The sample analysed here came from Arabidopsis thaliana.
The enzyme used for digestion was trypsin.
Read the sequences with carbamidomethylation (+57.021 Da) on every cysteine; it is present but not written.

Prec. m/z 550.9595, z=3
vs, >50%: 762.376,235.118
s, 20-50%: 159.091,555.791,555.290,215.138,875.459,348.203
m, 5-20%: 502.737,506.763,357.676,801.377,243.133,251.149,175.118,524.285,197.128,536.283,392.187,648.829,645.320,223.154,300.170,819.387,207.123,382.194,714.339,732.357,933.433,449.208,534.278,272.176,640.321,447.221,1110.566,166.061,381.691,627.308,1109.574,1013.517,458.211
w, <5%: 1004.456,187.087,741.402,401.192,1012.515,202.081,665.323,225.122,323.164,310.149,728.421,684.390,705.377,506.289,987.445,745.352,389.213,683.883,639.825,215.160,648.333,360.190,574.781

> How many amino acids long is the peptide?
The peptide has 13 residues.

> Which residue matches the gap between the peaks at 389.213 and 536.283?
For a gap of 147.070, the match is phenylalanine (F), with residue mass 147.068.

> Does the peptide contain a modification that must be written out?
No, nothing to report.

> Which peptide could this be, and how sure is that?
ELLWPHIPEFVDR
Estimated probability: 99%

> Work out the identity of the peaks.
159.091 [Imm-W] | 175.118 [y1] | 207.123 [int. PH-CO] | 215.138 [a2] | 223.154 [int. HI-CO] | 225.122 [b2-H2O] | 235.118 [int. PH] | 243.133 [b2] | 251.149 [int. HI] | 272.176 [int. LW-CO] | 300.170 [int. LW] | 348.203 [int. PHI] | 381.691 [y6 2+] | 389.213 [y3] | 506.763 [y8 2+] | 524.285 [b4-H2O] | 534.278 [int. LWPH] | 536.283 [y4] | 555.290 [y9 2+] | 555.791 [y9 2+ M+1] | 648.333 [y10 2+] | 665.323 [y5] | 745.352 [y6-NH3] | 762.376 [y6] | 875.459 [y7] | 1012.515 [y8] | 1013.517 [y8 M+1] | 1109.574 [y9]

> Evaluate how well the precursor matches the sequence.
Taking 550.9595 as the calculated m/z, the error equals +0.1 ppm.